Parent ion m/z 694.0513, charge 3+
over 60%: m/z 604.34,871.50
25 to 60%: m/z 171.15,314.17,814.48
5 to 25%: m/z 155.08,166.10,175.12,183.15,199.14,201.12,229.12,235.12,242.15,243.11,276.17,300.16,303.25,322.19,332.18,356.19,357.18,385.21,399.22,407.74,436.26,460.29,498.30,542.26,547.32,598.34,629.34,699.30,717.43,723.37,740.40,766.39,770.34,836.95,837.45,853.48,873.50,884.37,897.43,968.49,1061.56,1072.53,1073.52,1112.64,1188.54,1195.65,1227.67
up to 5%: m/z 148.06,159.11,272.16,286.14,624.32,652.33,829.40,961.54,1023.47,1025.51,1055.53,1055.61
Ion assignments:
y1 175.12
y2 276.17
y3 460.29
y4 547.32
y5 604.34
y6 717.43
y7 814.48
y7++ 407.74
y8 871.50
y8++ 436.26
y10 1112.64
y11 1227.67
b2 199.14
b3 314.17
b4 385.21
b5 498.30
b8 740.40
b9 853.48
b7-NH3 652.33
b8-NH3 723.37
a2 171.15
internal GP 155.08
internal ID-CO 201.12
internal ID 229.12
internal GK(prop) 242.15
internal GNA 243.11
internal SK(prop) 272.16
internal VDA 286.14
internal DAL 300.16
internal ALGN 356.19
internal DGK(prop) 357.18
internal VDAL 399.22
Top hit: VVDALGNAIDGK(prop)GPIGSK(prop)TR (probable)
Formula: C90H154N26O30
Monoisotopic mass: 2079.1324 Da
Precursor mass error: -0.2 ppm
Protein: ATP synthase F(1) complex subunit alpha, mitochondrial (ATP5F1A, P25705)
Residues: 150-169
Protein's organism: Homo sapiens

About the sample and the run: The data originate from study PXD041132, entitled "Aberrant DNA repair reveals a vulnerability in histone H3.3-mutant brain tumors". This one is from Homo sapiens. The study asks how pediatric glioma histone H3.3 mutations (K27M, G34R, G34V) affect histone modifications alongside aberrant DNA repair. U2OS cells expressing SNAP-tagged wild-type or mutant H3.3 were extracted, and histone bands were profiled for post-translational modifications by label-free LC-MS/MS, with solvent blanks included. Experimental condition: strain: U2OS; material: cells (histone gel bands from total extract). Protein cleavage by trypsin. These are HCD spectra acquired on Q Exactive HF.